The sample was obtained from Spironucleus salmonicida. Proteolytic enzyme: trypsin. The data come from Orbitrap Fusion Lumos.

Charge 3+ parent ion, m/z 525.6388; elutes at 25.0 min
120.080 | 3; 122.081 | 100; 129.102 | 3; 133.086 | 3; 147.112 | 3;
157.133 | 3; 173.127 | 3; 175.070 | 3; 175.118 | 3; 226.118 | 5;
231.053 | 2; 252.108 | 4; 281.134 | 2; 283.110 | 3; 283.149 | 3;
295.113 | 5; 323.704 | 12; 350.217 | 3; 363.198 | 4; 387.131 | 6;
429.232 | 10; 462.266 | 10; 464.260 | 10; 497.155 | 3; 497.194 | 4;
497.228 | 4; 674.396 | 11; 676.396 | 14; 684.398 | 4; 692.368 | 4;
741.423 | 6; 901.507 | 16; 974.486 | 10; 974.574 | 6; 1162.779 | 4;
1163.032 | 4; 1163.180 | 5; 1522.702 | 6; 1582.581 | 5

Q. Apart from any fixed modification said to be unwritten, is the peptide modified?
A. Modifications to report: none.

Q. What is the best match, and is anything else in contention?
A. VIHNPLPQTLVTSR
Match probability: 99%
Close rivals: none

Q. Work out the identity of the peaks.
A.
  175.118 y1
  350.217 b3
  363.198 y3
  462.266 y4
  464.260 b4
  674.396 b6
  676.396 y6
  901.507 y8